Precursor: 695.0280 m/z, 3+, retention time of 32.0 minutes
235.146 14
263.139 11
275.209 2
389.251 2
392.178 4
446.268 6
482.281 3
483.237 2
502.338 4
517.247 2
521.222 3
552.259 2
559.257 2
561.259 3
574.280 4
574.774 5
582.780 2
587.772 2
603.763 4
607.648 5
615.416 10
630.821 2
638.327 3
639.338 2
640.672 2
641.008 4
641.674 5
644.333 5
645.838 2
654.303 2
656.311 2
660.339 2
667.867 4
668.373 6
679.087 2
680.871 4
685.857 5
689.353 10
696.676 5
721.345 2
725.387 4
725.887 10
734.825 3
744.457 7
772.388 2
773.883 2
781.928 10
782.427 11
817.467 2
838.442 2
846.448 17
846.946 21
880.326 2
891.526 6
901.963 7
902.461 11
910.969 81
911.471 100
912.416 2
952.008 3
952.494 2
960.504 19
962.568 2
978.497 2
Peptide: YVEEIDRESAFEILNKK - secure
PTMs: none
Elemental formula: C93H147N23O31
Calculated mass: 2082.0633 Da
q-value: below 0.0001
Fragment ions: {"a2": 235.146, "b2": 263.139, "y2": 275.209, "y3": 389.251, "b3": 392.178, "y7(2+)": 446.268, "y4": 502.338, "b4": 521.222, "b9-H2O(2+)": 552.259, "b9(2+)": 561.259, "b10-H2O(2+)": 587.772, "y15(3+)": 607.648, "y5": 615.416, "y16(3+)": 640.672, "y11(2+)": 667.867, "y11(2+) 13C": 668.373, "precursor-NH3(3+)": 689.353, "y12(2+)": 725.387, "b12(2+)": 734.825, "y6": 744.457, "y13(2+)": 781.928, "y13(2+) 13C": 782.427, "y14(2+)": 846.448, "y14(2+) 13C": 846.946, "y7": 891.526, "y15-H2O(2+)": 901.963, "y15-NH3(2+)": 902.461, "y15(2+)": 910.969, "y15(2+) 13C": 911.471, "y16(2+)": 960.504, "y8": 962.568}

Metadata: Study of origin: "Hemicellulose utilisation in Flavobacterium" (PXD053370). Taxonomy: Flavobacterium sp. F52. The sample: strain: DSM2064 (UW101); material: whole cells; medium: minimal A medium with glucose. Enzyme used for proteolysis: trypsin. Instrument of acquisition: Orbitrap Fusion.